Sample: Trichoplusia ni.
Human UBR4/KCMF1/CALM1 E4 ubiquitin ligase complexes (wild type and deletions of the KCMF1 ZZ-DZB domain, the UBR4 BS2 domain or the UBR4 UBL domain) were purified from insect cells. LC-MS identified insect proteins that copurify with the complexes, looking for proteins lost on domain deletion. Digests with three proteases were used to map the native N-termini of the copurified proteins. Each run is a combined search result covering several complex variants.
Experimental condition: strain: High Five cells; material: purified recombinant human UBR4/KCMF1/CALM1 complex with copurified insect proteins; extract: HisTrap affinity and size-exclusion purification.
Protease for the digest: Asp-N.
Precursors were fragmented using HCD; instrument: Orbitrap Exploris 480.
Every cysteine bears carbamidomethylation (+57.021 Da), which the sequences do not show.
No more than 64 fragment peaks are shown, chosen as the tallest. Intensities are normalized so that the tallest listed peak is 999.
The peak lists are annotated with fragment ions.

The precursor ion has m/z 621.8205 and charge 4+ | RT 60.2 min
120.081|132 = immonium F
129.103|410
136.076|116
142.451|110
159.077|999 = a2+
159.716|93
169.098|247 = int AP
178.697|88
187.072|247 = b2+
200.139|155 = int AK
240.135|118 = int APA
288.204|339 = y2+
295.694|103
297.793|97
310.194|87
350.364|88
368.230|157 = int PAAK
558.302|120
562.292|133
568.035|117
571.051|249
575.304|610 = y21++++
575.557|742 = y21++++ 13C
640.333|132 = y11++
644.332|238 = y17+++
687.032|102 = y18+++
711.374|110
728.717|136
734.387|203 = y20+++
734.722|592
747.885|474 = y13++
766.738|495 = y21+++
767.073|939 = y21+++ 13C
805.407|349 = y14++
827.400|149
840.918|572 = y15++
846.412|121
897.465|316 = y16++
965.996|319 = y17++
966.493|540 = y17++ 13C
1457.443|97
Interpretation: DAPAAKHLADNTQRFTASTAELR (90%)
Formula: C105H170N34O36; Error: +0.5 ppm; Bonds covered: 10 of 22; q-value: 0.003; Species: Trichoplusia ni; Precursor neutral mass: 2483.253 Da; Cleavage: one end was not made by the enzyme; Residues the ladder does not order: D1-A2, N11-T12, Q13-E21, L22-R23